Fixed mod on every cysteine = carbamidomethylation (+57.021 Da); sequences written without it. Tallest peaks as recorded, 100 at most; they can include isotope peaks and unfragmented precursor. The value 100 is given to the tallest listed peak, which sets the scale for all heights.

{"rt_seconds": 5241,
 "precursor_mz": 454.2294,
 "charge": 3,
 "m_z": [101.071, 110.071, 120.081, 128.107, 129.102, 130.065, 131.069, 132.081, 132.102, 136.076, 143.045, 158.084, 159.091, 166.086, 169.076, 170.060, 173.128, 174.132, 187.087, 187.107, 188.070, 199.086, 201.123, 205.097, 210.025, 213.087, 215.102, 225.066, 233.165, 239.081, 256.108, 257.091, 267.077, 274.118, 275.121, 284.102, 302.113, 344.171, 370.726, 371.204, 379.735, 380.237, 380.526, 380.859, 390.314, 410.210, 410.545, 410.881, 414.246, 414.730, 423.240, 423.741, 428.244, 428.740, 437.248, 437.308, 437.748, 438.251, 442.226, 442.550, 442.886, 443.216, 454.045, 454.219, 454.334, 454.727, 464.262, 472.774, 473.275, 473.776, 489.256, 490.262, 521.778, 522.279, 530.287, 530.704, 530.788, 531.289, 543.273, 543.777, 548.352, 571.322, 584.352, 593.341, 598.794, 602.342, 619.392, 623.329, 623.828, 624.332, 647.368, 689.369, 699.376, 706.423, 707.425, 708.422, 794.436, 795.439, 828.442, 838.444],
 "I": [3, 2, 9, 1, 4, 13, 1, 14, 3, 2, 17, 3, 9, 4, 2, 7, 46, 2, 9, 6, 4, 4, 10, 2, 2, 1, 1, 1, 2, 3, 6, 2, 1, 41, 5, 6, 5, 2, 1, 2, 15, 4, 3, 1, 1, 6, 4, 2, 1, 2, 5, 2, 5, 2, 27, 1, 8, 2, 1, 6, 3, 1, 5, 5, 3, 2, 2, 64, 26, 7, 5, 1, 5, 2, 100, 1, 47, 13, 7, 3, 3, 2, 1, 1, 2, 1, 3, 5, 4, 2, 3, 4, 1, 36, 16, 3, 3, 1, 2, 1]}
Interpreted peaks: y_1 +W at 205.097 | y_3 +QR at 489.256 | y_4 +I at 602.342 | y_5 +S at 689.369 | y_6++ +R at 423.240 | y_7++ +V at 472.774 | y_8++ +D at 530.287 | y_9++ +W at 623.329 | b_2 +DW at 302.113 | y_1-H2O at 187.087 | y_2-NH3 at 344.171 | y_6-NH3 at 828.442 | y_6-NH3++ at 414.730 | y_7-NH3++ at 464.262 | y_8-NH3++ at 521.778 | b_2-H2O at 284.102 | a_2 at 274.118 | int SI-CO at 173.128 | int DV-CO at 187.107 | int SI at 201.123 | int DV at 215.102 | int DVR at 371.204 | Imm-Q at 101.071 | Imm-W at 159.091 | int SI-CO iso1 at 174.132 | a_2 iso1 at 275.121 | y_6++ iso1 at 423.741 | y_7++ iso1 at 473.275 | y_7++ iso2 at 473.776 | y_3 iso1 at 490.262 | y_8-NH3++ iso1 at 522.279 | y_8++ iso1 at 530.788 | y_8++ iso2 at 531.289 | y_9++ iso1 at 623.828 | y_9++ iso2 at 624.332
Best hit: DWDVRSIQRW
Probability: 99%
Other candidates: none
PTMs: none
Formula: C61H89N19O17
Error: -1.5 ppm
Share of listed intensity explained: 59%
Taxon: Homo sapiens
Neutral mass: 1359.666 Da
Residues whose order the peaks leave open: Q8-R9

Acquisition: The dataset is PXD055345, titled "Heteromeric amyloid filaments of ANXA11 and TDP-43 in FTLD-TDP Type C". The sample was taken from Homo sapiens. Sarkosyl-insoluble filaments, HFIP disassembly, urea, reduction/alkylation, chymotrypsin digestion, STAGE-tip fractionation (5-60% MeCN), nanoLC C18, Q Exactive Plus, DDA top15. Recorded for this sample: material: prefrontal cortex, sarkosyl-insoluble filament extract; clinical group: FTLD-TDP type C; extract: sarkosyl-insoluble, chymotrypsin digest; fraction: 1. Protease used: chymotrypsin. The peptide ions were fragmented by HCD; the mass spectrometer was Q Exactive Plus.